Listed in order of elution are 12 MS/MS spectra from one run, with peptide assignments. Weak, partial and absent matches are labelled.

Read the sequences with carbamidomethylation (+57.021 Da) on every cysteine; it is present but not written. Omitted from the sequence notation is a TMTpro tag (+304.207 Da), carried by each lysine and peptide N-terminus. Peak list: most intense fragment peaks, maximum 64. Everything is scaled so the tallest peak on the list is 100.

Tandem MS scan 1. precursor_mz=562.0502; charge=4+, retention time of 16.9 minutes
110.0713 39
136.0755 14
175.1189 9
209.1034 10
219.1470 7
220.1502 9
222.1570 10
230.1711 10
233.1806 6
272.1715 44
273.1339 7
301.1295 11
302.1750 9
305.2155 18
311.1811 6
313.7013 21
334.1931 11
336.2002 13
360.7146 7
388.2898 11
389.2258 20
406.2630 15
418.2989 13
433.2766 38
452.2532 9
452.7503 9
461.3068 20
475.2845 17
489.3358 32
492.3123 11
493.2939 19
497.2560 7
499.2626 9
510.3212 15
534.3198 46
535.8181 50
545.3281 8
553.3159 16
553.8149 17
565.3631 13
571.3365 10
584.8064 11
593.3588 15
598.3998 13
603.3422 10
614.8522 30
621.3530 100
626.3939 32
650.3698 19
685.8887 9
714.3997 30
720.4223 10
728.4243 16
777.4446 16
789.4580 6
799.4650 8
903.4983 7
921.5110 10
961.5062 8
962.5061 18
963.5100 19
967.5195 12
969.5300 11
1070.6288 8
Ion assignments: 175.1189 -> y1 +R | 272.1715 -> y2 +P | 584.8064 -> y7++ | 406.2630 -> b1 +T | 493.2939 -> b2 +S | 621.3530 -> b3 +Q | 720.4223 -> b4 +V | 777.4446 -> b5 +G | 1070.6288 -> y7-H3PO4 | 535.8181 -> y7-H3PO4++ | 571.3365 -> y8-H3PO4++ | 614.8522 -> y9-H3PO4++ | 650.3698 -> y10-H3PO4++ | 685.8887 -> y11-H3PO4++ | 714.3997 -> y12-H3PO4++ | 475.2845 -> b2-H2O | 603.3422 -> b3-H2O | 593.3588 -> a3 | 305.2155 -> cleaved tag
Rank 1: TSQVGAASAPAKES[Phospho]PR
Est. probability: 0.95
Mass error: -1.9 ppm
Share of listed intensity explained: 41%
Bonds covered: 8 of 15
Species: Homo sapiens
Residues whose order the peaks leave open: A6-A9, P10-S14

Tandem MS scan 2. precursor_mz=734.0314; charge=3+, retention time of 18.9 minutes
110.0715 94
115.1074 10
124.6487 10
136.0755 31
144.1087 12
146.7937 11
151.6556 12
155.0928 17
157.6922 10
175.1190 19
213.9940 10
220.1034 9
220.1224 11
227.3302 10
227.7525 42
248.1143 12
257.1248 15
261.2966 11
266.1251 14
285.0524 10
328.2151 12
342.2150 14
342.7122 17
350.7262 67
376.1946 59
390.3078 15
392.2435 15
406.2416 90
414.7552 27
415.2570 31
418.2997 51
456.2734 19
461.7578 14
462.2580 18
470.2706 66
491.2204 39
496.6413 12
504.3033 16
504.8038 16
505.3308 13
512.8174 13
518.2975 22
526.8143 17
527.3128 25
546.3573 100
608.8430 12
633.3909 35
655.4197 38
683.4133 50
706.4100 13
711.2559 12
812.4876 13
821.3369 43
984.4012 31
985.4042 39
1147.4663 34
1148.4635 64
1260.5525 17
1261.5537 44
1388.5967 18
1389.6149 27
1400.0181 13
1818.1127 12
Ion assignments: 175.1190 -> y1 +R | 376.1946 -> y3 +SN | 491.2204 -> y4 +D | 821.3369 -> y7 +SQD | 984.4012 -> y8 +Y | 1147.4663 -> y9 +Y | 1260.5525 -> y10 +L | 1388.5967 -> y11 +Q | 418.2997 -> b1 +L | 546.3573 -> b2 +Q | 683.4133 -> b3 +H | 342.2150 -> b3++ | 406.2416 -> b4++ +Q | 470.2706 -> b5++ +Q | 526.8143 -> b6++ +L | 461.7578 -> b5-NH3++ | 518.2975 -> b6-NH3++ | 390.3078 -> a1 | 655.4197 -> a3 | 257.1248 -> QQ internal | 266.1251 -> QH internal | 110.0715 -> imm. H | 136.0755 -> imm. Y | 462.2580 -> b5-NH3++ isotope | 527.3128 -> b6++ isotope | 985.4042 -> y8 isotope | 1148.4635 -> y9 isotope | 1261.5537 -> y10 isotope
Rank 1: LQHQQLYYSQDDSNR at M+1
Est. probability: 0.99
Share of listed intensity explained: 65%
Bonds covered: 11 of 14
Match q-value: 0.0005
Species: Homo sapiens
Residues whose order the peaks leave open: S9-D11, S13-N14

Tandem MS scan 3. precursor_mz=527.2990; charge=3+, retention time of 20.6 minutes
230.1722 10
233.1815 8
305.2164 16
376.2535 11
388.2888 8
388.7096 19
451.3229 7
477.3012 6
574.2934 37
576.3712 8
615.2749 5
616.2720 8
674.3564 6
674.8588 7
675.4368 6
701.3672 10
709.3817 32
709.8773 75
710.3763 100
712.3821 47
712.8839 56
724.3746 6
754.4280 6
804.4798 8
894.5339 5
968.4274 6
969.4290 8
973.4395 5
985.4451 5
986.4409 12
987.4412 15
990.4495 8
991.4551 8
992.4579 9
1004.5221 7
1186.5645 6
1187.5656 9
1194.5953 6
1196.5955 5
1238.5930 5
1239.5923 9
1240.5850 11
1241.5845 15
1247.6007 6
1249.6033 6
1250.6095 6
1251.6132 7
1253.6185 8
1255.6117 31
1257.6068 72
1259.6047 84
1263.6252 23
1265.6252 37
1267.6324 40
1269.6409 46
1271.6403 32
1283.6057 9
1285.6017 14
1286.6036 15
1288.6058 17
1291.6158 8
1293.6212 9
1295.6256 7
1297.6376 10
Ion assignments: 451.3229 -> y1 +K | 388.7096 -> y4++ +SSE[Cation:Na] | 1004.5221 -> y6 +VE | 376.2535 -> b1 +A | 477.3012 -> b2 +T | 576.3712 -> b3 +V | 675.4368 -> b4 +V | 804.4798 -> b5 +E | 305.2164 -> cleaved tag
Rank 1: ATVVESSEK and a sodium ion in place of a proton (+21.982 Da), position not fixed by the fragments
Est. probability: 0.40

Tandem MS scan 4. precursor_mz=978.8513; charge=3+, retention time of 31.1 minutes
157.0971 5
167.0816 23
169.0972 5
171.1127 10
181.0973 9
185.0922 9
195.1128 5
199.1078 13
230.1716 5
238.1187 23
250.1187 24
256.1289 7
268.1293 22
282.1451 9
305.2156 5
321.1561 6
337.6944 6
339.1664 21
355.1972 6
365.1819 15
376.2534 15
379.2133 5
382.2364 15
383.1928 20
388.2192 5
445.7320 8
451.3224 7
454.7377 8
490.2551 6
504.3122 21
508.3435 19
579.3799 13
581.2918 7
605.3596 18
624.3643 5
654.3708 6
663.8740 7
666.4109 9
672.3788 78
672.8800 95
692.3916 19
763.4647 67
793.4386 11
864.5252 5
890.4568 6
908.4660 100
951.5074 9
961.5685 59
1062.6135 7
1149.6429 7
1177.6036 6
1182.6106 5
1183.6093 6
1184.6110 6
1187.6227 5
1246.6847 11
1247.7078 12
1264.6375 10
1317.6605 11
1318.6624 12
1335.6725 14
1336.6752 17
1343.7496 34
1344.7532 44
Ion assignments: 451.3224 -> y1 +K | 508.3435 -> y2 +G | 579.3799 -> y3 +A | 666.4109 -> y4 +S | 763.4647 -> y5 +P | 382.2364 -> y5++ | 961.5685 -> y7 +PT | 1062.6135 -> y8 +T | 1149.6429 -> y9 +S | 1343.7496 -> y11 +PP | 672.3788 -> y11++ | 376.2534 -> b1 +A | 504.3122 -> b2 +Q | 605.3596 -> b3 +T | 692.3916 -> b4 +S | 793.4386 -> b5 +T | 908.4660 -> b6 +D | 1177.6036 -> b9 +APT | 1264.6375 -> b10 +S | 1335.6725 -> b11 +A | 890.4568 -> b6-H2O | 1317.6605 -> b11-H2O | 157.0971 -> PS-CO internal | 167.0816 -> PS-H2O internal | 169.0972 -> AP internal | 171.1127 -> PT-CO internal | 181.0973 -> PT-H2O internal | 185.0922 -> PS internal | 195.1128 -> PP internal | 199.1078 -> PT internal | 238.1187 -> SAP-H2O internal | 256.1289 -> SAP internal | 282.1451 -> PPS internal | 383.1928 -> PPST internal | 581.2918 -> PPSTPT internal | 305.2156 -> cleaved tag | 672.8800 -> y11++ isotope | 1318.6624 -> b11-H2O isotope | 1336.6752 -> b11 isotope | 1344.7532 -> y11 isotope
Rank 1: AQTSTDAPTSAPSAPPSTPTPSAGK at M+1
Est. probability: 0.99
Share of listed intensity explained: 80%
Bonds covered: 18 of 24
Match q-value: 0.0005
Species: Homo sapiens
Residues whose order the peaks leave open: A7-T9, P12-A14, P19-T20

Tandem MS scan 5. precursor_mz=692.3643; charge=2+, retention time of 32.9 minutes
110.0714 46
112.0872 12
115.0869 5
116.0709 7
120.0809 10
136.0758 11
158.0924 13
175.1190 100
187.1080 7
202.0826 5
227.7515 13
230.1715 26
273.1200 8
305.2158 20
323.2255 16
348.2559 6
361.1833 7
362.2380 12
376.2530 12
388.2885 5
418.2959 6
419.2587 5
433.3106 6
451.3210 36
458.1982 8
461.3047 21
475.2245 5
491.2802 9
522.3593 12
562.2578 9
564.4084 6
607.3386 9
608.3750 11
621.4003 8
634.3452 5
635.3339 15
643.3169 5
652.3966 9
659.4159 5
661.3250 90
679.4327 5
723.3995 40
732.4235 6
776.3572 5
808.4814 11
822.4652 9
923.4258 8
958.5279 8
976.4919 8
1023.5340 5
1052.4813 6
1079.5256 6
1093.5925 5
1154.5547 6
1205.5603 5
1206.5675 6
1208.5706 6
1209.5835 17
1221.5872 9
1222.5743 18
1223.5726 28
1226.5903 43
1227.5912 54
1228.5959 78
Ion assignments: 175.1190 -> y1 +R | 361.1833 -> y3 +AD | 475.2245 -> y4 +N | 562.2578 -> y5 +S | 661.3250 -> y6 +V | 776.3572 -> y7 +D | 923.4258 -> y8 +F | 362.2380 -> b1 +G | 461.3047 -> b2 +V | 608.3750 -> b3 +F | 723.3995 -> b4 +D | 822.4652 -> b5 +V | 1023.5340 -> b7 +SN | 1209.5835 -> b9 +AD | 158.0924 -> y1-NH3 | 273.1200 -> y2-NH3 | 458.1982 -> y4-NH3 | 643.3169 -> y6-H2O | 433.3106 -> a2 | 112.0872 -> imm. R-NH3 | 120.0809 -> imm. F | 305.2158 -> cleaved tag
Rank 1: GVFDVSNADR
Est. probability: 0.99
Mass error: +1.9 ppm
Share of listed intensity explained: 41%
Bonds covered: 8 of 9
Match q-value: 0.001
Species: Homo sapiens
Specificity: one end was not made by the enzyme
Residues whose order the peaks leave open: A8-D9

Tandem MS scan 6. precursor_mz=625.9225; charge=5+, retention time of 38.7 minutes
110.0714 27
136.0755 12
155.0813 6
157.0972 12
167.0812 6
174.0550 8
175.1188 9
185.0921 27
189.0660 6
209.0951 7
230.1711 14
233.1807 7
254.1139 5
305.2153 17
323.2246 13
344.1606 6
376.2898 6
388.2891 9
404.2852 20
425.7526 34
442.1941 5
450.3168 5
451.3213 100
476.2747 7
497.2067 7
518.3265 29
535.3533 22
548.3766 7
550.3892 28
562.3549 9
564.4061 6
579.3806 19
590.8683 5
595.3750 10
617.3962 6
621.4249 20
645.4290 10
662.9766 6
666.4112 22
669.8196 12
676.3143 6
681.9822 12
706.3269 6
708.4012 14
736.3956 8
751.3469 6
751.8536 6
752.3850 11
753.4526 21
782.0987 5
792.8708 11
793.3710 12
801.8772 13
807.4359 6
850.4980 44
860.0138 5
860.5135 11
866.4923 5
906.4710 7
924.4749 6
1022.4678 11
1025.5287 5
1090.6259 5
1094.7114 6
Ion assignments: 451.3213 -> y1 +K | 550.3892 -> y2 +V | 621.4249 -> y3 +A | 706.3269 -> b4 | 669.8196 -> b10++ | 751.3469 -> b11++ +Y | 801.8772 -> b12++ +T | 662.9766 -> b16+++ | 1022.4678 -> b17++ +G | 681.9822 -> b17+++ | 792.8708 -> b12-H2O++ | 793.3710 -> b12-NH3++ | 442.1941 -> PATDG internal | 110.0714 -> imm. H | 136.0755 -> imm. Y | 305.2153 -> cleaved tag | 751.8536 -> b11++ isotope
Rank 1: DNGDGTHTVHYTPATDGPYTVAVK at M+1
Est. probability: 0.90
Share of listed intensity explained: 37%
Bonds covered: 9 of 23
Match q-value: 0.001
Species: Homo sapiens
Residues whose order the peaks leave open: D1-D4, G5-H10, P13-D16, P18-V21

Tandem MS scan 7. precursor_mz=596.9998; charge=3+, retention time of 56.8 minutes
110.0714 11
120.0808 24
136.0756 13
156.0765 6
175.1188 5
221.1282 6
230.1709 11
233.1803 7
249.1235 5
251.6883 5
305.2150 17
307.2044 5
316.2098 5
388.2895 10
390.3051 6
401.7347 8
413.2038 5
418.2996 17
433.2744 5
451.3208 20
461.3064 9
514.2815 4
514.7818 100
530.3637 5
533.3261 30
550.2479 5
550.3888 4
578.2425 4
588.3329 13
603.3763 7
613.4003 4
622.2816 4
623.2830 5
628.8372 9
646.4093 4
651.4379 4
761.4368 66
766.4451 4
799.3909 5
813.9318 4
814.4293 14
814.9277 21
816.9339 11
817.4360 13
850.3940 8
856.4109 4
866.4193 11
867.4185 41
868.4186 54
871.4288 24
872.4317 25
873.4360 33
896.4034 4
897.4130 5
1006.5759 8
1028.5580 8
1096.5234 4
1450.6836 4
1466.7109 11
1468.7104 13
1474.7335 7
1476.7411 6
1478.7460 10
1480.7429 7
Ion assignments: 451.3208 -> y1 +K | 550.3888 -> y2 +V | 651.4379 -> y3 +T | 401.7347 -> y4++ +E[Cation:Na] | 1028.5580 -> y6 +PE | 514.7818 -> y6++ | 628.8372 -> y8++ +ID | 418.2996 -> b1 +I | 533.3261 -> b2 +D | 646.4093 -> b3 +I | 761.4368 -> b4 +D | 390.3051 -> a1 | 578.2425 -> PEE[Cation:Na]TV internal | 305.2150 -> cleaved tag
Rank 1: IDIDPEETVK plus a sodium ion in place of a proton (+21.982 Da), site not determined
Est. probability: 0.90
Species: Homo sapiens

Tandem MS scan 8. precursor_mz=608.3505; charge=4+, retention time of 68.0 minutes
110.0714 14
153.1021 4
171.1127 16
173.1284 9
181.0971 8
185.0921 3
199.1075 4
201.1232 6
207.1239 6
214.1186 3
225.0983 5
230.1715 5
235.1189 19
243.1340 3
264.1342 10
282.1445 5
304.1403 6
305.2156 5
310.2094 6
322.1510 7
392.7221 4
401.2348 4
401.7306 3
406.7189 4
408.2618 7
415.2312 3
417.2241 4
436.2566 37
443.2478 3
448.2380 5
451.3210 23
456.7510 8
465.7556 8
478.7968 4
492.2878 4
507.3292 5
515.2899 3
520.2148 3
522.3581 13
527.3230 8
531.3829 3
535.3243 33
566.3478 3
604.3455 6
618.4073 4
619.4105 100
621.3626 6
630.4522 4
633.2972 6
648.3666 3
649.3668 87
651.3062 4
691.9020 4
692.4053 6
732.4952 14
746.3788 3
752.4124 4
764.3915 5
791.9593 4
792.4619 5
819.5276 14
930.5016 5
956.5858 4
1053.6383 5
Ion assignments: 451.3210 -> y1 +K | 522.3581 -> y2 +A | 619.4105 -> y3 +P | 310.2094 -> y3++ | 732.4952 -> y4 +L | 819.5276 -> y5 +S | 956.5858 -> y6 +H | 478.7968 -> y6++ | 1053.6383 -> y7 +P | 527.3230 -> y7++ | 691.9020 -> y10++ +LES | 791.9593 -> y12++ +TV | 436.2566 -> b1 +M | 535.3243 -> b2 +V | 649.3668 -> b3 +N | 930.5016 -> b6-H2O | 408.2618 -> a1 | 507.3292 -> a2 | 171.1127 -> PT-CO internal | 173.1284 -> TV-CO internal | 181.0971 -> PT-H2O internal | 185.0921 -> SP internal | 199.1075 -> PT internal | 201.1232 -> TV internal | 207.1239 -> PH-CO internal | 214.1186 -> VN internal | 225.0983 -> HS internal | 235.1189 -> PH internal | 243.1340 -> LE internal | 304.1403 -> SPH-H2O internal | 322.1510 -> SPH internal | 443.2478 -> TVLE internal | 110.0714 -> imm. H | 305.2156 -> cleaved tag | 692.4053 -> y10++ isotope | 792.4619 -> y12++ isotope
Rank 1: MVNPTTVLESPHSLPAK at M+1
Est. probability: 0.99
Share of listed intensity explained: 79%
Bonds covered: 12 of 16
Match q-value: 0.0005
Species: Homo sapiens
Residues whose order the peaks leave open: P4-T5, T6-V7, L8-S10

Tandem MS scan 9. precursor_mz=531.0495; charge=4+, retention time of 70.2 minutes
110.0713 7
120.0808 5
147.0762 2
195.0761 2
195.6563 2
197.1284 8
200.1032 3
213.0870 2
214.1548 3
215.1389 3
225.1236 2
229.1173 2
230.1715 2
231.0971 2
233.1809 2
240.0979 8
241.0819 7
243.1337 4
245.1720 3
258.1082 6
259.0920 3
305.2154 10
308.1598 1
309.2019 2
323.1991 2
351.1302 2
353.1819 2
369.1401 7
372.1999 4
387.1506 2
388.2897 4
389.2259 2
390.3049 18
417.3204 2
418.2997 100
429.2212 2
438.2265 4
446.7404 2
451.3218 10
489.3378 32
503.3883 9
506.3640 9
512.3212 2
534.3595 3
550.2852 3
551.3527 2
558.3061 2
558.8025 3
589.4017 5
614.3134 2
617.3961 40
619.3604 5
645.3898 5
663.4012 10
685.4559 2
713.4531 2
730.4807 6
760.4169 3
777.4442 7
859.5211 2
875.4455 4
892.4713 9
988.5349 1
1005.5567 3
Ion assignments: 451.3218 -> y1 +K | 534.3595 -> y2 +T[Dehydrated] | 663.4012 -> y3 +E | 777.4442 -> y4 +N | 389.2259 -> y4++ | 892.4713 -> y5 +D | 446.7404 -> y5++ | 1005.5567 -> y6 +L | 418.2997 -> b1 +I | 489.3378 -> b2 +A | 617.3961 -> b3 +Q | 730.4807 -> b4 +L | 859.5211 -> b5 +E | 645.3898 -> y3-H2O | 323.1991 -> y3-H2O++ | 760.4169 -> y4-NH3 | 875.4455 -> y5-NH3 | 438.2265 -> y5-NH3++ | 988.5349 -> y6-NH3 | 558.3061 -> y7-H2O++ | 558.8025 -> y7-NH3++ | 713.4531 -> b4-NH3 | 390.3049 -> a1 | 589.4017 -> a3 | 195.0761 -> ET[Dehydrated]-H2O internal | 200.1032 -> AQ internal | 213.0870 -> ET[Dehydrated] internal | 215.1389 -> LE-CO internal | 225.1236 -> LE-H2O internal | 229.1173 -> LD internal | 231.0971 -> EE-CO internal | 240.0979 -> EQ-H2O internal | 241.0819 -> EE-H2O internal | 243.1337 -> LE internal | 258.1082 -> EQ internal | 259.0920 -> EE internal | 369.1401 -> EEQ-H2O internal | 387.1506 -> EEQ internal | 305.2154 -> cleaved tag
Rank 1: IAQLEEQLDNET[Dehydrated]K
Est. probability: 0.80
Close rivals: IAQLEEQLDNE[Dehydrated]TK - 0.10
Species: Homo sapiens

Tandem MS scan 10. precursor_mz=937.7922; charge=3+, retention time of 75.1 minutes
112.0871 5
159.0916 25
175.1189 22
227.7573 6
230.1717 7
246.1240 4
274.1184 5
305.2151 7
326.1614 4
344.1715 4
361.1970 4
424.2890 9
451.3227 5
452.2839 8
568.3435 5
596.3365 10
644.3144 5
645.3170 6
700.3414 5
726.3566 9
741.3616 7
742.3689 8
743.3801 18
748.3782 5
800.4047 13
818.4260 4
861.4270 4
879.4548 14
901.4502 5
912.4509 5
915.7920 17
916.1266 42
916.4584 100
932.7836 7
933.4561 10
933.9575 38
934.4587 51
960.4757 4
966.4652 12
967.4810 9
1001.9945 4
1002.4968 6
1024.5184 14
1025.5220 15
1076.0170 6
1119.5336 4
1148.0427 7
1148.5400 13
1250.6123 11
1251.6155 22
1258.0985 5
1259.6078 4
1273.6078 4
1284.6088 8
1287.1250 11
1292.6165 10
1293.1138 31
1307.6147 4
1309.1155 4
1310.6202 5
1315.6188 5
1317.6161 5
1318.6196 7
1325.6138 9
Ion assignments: 175.1189 -> y1 +R | 361.1970 -> y2 +W | 743.3801 -> y6 | 452.2839 -> b1 +F | 596.3365 -> b3 +GS | 879.4548 -> b6 +PAD | 1317.6161 -> b20++ | 344.1715 -> y2-NH3 | 726.3566 -> y6-NH3 | 1024.5184 -> y9-CH4SO | 1250.6123 -> y11-CH4SO | 1309.1155 -> b20-NH3++ | 424.2890 -> a1 | 568.3435 -> a3 | 112.0871 -> imm. R-NH3 | 159.0916 -> imm. W | 305.2151 -> cleaved tag | 1025.5220 -> y9-CH4SO isotope | 1251.6155 -> y11-CH4SO isotope
Rank 1: FGSPADSWWRPEPTM[Oxidation]PPTSWR at M+3
Est. probability: 0.70

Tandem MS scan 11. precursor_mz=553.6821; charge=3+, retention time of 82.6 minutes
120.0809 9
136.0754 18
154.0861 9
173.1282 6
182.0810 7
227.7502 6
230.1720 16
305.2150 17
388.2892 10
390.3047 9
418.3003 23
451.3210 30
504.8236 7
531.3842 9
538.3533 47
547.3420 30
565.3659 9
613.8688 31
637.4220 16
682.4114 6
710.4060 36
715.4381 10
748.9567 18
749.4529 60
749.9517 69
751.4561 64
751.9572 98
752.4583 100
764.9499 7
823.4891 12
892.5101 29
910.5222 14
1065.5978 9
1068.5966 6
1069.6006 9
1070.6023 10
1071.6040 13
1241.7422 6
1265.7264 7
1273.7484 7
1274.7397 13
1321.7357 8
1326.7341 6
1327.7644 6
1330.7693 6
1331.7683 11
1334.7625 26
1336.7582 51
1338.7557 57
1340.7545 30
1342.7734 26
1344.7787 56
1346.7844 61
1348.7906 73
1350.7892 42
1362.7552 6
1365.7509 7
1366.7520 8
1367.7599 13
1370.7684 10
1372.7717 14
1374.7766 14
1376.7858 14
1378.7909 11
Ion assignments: no ion series assigned
Rank 1: unidentified

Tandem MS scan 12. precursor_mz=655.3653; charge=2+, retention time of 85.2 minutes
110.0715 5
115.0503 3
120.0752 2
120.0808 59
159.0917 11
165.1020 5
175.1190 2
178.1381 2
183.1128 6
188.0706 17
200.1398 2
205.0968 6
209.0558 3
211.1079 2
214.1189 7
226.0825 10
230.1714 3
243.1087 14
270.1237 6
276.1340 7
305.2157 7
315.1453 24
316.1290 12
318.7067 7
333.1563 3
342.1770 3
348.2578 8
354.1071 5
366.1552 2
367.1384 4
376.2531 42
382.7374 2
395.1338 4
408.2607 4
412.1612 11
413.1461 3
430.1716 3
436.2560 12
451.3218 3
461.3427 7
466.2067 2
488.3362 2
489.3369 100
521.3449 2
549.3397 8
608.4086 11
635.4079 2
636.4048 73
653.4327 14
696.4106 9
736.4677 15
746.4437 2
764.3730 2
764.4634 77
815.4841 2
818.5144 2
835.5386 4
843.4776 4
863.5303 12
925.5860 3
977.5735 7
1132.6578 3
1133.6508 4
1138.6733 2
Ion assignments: 205.0968 -> y1 +W | 333.1563 -> y2 +Q | 376.2531 -> b1 +A | 489.3369 -> b2 +L | 636.4048 -> b3 +F | 764.4634 -> b4 +Q | 863.5303 -> b5 +V | 977.5735 -> b6 +N | 315.1453 -> y2-H2O | 316.1290 -> y2-NH3 | 430.1716 -> y3-NH3 | 348.2578 -> a1 | 461.3427 -> a2 | 608.4086 -> a3 | 736.4677 -> a4 | 835.5386 -> a5 | 214.1189 -> VN internal | 243.1087 -> NQ internal | 276.1340 -> FQ internal | 342.1770 -> QVN internal | 120.0808 -> imm. F | 159.0917 -> imm. W | 305.2157 -> cleaved tag
Rank 1: ALFQVNQW
Est. probability: 0.99
Mass error: +0.7 ppm
Share of listed intensity explained: 73%
Bonds covered: 7 of 7
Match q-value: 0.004
Species: Homo sapiens
Specificity: one end was not made by the enzyme
Residues whose order the peaks leave open: none

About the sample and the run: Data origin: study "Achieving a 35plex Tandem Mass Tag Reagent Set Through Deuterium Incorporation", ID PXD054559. Source species: Homo sapiens. Conditions of this sample: material: cells. Enzymatic digestion was performed using trypsin. Fragmentation technique: HCD.